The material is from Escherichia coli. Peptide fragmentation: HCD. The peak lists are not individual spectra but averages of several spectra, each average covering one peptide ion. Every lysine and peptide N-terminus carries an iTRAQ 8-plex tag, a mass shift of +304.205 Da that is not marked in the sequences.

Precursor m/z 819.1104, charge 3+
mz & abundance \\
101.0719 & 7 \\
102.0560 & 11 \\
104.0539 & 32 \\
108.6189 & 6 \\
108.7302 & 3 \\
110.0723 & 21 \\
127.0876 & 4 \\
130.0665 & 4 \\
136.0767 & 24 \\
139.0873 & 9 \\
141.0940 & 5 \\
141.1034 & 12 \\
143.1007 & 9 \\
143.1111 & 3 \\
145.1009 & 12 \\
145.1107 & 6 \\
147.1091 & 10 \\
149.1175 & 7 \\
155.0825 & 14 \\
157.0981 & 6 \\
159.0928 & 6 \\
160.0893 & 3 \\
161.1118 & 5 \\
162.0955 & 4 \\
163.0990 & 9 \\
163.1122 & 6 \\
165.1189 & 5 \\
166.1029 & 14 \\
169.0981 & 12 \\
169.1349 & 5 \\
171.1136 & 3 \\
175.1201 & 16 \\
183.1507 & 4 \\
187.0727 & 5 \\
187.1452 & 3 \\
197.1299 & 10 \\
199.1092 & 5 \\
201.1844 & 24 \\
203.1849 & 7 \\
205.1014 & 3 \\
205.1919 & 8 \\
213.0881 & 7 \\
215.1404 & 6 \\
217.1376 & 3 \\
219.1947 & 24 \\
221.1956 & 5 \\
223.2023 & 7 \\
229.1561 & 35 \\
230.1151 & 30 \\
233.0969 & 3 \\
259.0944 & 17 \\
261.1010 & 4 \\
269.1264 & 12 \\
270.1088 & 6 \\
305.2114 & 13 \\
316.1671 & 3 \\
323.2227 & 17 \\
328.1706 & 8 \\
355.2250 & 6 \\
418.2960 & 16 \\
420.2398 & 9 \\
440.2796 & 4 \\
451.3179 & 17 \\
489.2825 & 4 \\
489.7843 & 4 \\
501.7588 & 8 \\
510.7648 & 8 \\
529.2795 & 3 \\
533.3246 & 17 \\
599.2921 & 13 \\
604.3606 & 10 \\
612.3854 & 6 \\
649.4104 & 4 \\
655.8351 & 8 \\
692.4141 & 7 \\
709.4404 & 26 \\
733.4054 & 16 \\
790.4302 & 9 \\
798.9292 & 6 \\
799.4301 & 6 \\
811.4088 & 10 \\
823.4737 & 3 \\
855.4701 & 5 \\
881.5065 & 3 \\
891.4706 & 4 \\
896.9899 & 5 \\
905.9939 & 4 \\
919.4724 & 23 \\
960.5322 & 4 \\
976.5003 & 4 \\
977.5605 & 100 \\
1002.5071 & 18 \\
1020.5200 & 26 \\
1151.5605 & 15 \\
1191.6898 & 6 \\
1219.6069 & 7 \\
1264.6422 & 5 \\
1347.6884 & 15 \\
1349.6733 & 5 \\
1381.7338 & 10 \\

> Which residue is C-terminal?
Arginine [R].

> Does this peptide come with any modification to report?
No modifications to list.

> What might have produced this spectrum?
LDAEGETMLTIPGNPPNLLR
How sure: very strong, 99%

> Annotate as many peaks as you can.
175.1201 = y1 | 612.3854 = y5 | 709.4404 = y6 | 355.2250 = y6²⁺ | 823.4737 = y7 | 977.5605 = y9 | 489.2825 = y9²⁺ | 1191.6898 = y11 | 418.2960 = b1 | 533.3246 = b2 | 604.3606 = b3 | 733.4054 = b4 | 790.4302 = b5 | 919.4724 = b6 | 1020.5200 = b7 | 1151.5605 = b8 | 1264.6422 = b9 | 692.4141 = y6-NH3 | 960.5322 = y9-NH3 | 1002.5071 = b7-H2O | 1347.6884 = b10-H2O | 891.4706 = a6 | 269.1264 = int. PGN | 102.0560 = imm(E) | 104.0539 = imm(M) | 305.2114 = intact tag | 489.7843 = y9²⁺ M+1

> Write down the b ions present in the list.
b1, b2, b3, b4, b5, b6, b7, b8 and b9.

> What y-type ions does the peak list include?
y1, y5, y6, y7, y9 and y11.

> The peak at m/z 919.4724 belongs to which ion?
You are looking at b6 at m/z 919.4724, which corresponds to the first 6 residues (LDAEGE), charge 1+.

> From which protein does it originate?
Oligopeptide transport ATP-binding protein OppD (oppD, P76027), residues 275 to 294.